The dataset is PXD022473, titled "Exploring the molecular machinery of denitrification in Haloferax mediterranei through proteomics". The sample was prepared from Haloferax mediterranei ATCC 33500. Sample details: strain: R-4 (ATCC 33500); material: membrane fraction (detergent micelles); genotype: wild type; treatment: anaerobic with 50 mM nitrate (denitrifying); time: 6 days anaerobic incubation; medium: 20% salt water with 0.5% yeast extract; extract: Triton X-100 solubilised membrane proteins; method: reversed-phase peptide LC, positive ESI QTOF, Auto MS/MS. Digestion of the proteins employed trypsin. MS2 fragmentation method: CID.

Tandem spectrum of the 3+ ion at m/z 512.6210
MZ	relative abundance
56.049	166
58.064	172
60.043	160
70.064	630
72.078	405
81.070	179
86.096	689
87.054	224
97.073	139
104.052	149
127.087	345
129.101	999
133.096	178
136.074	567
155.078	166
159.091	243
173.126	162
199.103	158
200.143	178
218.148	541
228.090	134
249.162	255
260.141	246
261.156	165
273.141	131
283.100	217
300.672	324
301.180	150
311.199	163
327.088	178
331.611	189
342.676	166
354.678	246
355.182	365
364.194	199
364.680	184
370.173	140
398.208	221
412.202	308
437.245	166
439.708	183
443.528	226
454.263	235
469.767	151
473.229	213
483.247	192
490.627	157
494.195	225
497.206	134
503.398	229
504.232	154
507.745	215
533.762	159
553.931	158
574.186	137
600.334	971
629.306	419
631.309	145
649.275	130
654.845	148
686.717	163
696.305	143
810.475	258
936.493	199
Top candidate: MKPGSAGPPLPGIDAK (confidence 0.90)
Molecular formula: C68H114N18O20S
Precursor mass error: +15.2 ppm
Explained intensity: 39%
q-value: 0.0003
Source protein: Acetate--CoA ligase (acs, I3R2Y1)
Residues: 439-454
Taxon: Haloferax mediterranei
Precursor neutral mass: 1534.841 Da
Order not shown by the fragments: M1-K2, P3-G7, P9-L10, P11-D14, A15-K16
Matched peaks: 60.043 Imm-S | 70.064 Imm-P | 86.096 Imm-L/I | 104.052 Imm-M | 129.101 y1-H2O | 218.148 y2 | 260.141 b2 | 300.672 y6^2 | 354.678 b8-H2O^2 | 370.173 PGSAG internal | 454.263 y9^2 | 600.334 y6 | 629.306 b7 | 810.475 y8 | 936.493 b10